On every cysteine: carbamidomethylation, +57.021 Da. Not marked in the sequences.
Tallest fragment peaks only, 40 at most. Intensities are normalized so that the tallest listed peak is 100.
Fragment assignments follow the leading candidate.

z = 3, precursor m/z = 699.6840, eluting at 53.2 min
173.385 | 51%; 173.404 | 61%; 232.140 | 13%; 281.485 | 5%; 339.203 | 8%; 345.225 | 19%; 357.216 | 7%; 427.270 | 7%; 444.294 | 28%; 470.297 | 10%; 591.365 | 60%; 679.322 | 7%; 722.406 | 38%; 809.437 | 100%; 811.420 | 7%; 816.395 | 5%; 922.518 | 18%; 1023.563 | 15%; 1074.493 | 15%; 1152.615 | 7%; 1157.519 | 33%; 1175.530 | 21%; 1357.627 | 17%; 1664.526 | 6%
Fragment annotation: 232.140 (y2 +GR), 345.225 (y3 +L), 444.294 (y4 +V), 591.365 (y5 +F), 722.406 (y6 +M), 809.437 (y7 +S), 922.518 (y8 +L), 1023.563 (y9 +T), 1152.615 (y10 +E), 357.216 (b4), 470.297 (b5 +L), 816.395 (b8 +ADC), 1074.493 (b10 +EE), 1175.530 (b11 +T), 427.270 (y4-NH3), 339.203 (b4-H2O), 1157.519 (b11-H2O), 1357.627 (b13-H2O)
Best candidate: LGSVLADCEETLSMFVLGR 99%
Modifications: only the fixed ones
Elemental formula: C90H149N23O30S2
Error: +0.9 ppm
Matched intensity: 76%
Bonds covered: 12 of 18
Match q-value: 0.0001

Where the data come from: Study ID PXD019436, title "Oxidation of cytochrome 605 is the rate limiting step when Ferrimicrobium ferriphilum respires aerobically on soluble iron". The analysed material came from Ferrimicrobium acidiphilum DSM 19497. Conditions of this sample: run type: fraction series; strain: DSM 19497; material: cells; fraction: basic reverse phase fraction 02. Digestion of the proteins employed trypsin. Peptides were fragmented with HCD and the spectra were recorded on Orbitrap Fusion.